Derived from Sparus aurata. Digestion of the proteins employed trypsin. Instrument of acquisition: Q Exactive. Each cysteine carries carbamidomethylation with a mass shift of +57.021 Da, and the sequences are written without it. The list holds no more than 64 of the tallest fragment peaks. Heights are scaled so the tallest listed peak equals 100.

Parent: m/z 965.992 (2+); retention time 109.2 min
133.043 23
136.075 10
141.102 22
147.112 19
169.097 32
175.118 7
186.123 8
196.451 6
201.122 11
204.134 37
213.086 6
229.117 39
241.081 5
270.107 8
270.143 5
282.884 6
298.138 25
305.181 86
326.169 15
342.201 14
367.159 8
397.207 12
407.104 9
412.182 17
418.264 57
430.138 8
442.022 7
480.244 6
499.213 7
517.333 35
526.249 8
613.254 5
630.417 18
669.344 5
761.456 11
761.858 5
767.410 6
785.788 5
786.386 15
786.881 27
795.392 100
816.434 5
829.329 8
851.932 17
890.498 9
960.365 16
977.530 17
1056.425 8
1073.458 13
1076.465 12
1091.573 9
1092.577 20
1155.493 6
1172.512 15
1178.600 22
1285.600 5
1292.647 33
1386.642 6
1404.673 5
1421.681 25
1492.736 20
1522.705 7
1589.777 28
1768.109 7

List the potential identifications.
{"IDLPAENSNSEMIVITGK": "99%"}

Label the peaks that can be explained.
  795.392 y15 2+
  305.181 y3
  418.264 y4
  229.117 b2
  204.134 y2
  517.333 y5
  1292.647 y12
  169.097 int. PA
  1589.777 y15
  786.881 y15-NH3 2+
  1421.681 y13
  298.138 int. PAE
  141.102 int. PA-CO
  1178.600 y11
  1492.736 y14
  147.112 y1
  630.417 y6
  851.932 y16 2+
  977.530 y9
  412.182 int. PAEN
  786.386 y15-H2O 2+
  326.169 int. DLP
  342.201 b3
  397.207 int. DLPA
  201.122 a2
  761.456 y7
  890.498 y8
  1091.573 y10
  186.123 y2-H2O
  499.213 int. PAENS
  613.254 int. PAENSN
  1404.673 y13-NH3

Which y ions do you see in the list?
y1, y2, y3, y4, y5, y6, y7, y8, y9, y10, y11, y12, y13, y14, y15 and y16.